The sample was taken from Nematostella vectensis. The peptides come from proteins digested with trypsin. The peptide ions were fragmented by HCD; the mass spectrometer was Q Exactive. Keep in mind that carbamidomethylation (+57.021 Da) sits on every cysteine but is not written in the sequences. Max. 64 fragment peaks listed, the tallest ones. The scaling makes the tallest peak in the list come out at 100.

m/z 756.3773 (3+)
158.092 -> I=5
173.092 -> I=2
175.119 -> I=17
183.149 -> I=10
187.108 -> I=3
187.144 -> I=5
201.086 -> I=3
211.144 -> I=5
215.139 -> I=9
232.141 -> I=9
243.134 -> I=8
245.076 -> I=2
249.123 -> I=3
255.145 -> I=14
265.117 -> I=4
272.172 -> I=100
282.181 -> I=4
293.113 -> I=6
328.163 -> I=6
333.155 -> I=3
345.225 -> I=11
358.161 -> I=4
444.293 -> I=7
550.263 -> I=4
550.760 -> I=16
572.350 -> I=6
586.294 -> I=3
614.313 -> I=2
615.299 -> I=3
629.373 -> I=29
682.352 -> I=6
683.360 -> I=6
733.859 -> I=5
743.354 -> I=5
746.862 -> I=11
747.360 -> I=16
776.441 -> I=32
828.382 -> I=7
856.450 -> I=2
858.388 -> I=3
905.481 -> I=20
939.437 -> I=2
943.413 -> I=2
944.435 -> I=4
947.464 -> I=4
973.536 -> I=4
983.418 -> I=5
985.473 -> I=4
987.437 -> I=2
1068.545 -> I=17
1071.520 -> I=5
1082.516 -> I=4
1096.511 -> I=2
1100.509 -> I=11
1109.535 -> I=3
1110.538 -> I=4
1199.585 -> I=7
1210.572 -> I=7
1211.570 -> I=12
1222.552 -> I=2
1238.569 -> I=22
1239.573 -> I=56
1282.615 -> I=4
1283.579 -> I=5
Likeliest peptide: IEDEKQIEDVYEFGQVLGR
Probability correct: 0.99
Mods: none
Elemental formula: C100H155N25O35
Explained intensity: 36%
Observed mass: 2266.110 Da
Ions assigned:
158.092 -> I=5 [y1-NH3]
173.092 -> I=2 [n/a]
175.119 -> I=17 [y1]
183.149 -> I=10 [n/a]
187.108 -> I=3 [n/a]
187.144 -> I=5 [n/a]
201.086 -> I=3 [n/a]
211.144 -> I=5 [n/a]
215.139 -> I=9 [a2]
232.141 -> I=9 [y2]
243.134 -> I=8 [b2]
245.076 -> I=2 [n/a]
249.123 -> I=3 [n/a]
255.145 -> I=14 [n/a]
265.117 -> I=4 [n/a]
272.172 -> I=100 [n/a]
282.181 -> I=4 [n/a]
293.113 -> I=6 [n/a]
328.163 -> I=6 [n/a]
333.155 -> I=3 [internal-FGQ]
345.225 -> I=11 [y3]
358.161 -> I=4 [b3]
444.293 -> I=7 [y4]
550.263 -> I=4 [n/a]
550.760 -> I=16 [b9^2]
572.350 -> I=6 [y5]
586.294 -> I=3 [n/a]
614.313 -> I=2 [n/a]
615.299 -> I=3 [b5]
629.373 -> I=29 [y6]
682.352 -> I=6 [n/a]
683.360 -> I=6 [n/a]
733.859 -> I=5 [n/a]
743.354 -> I=5 [b6]
746.862 -> I=11 [n/a]
747.360 -> I=16 [n/a]
776.441 -> I=32 [y7]
828.382 -> I=7 [n/a]
856.450 -> I=2 [n/a]
858.388 -> I=3 [n/a]
905.481 -> I=20 [y8]
939.437 -> I=2 [n/a]
943.413 -> I=2 [n/a]
944.435 -> I=4 [n/a]
947.464 -> I=4 [n/a]
973.536 -> I=4 [n/a]
983.418 -> I=5 [n/a]
985.473 -> I=4 [n/a]
987.437 -> I=2 [n/a]
1068.545 -> I=17 [y9]
1071.520 -> I=5 [n/a]
1082.516 -> I=4 [n/a]
1096.511 -> I=2 [n/a]
1100.509 -> I=11 [b9]
1109.535 -> I=3 [n/a]
1110.538 -> I=4 [n/a]
1199.585 -> I=7 [b10]
1210.572 -> I=7 [n/a]
1211.570 -> I=12 [n/a]
1222.552 -> I=2 [n/a]
1238.569 -> I=22 [n/a]
1239.573 -> I=56 [n/a]
1282.615 -> I=4 [n/a]
1283.579 -> I=5 [n/a]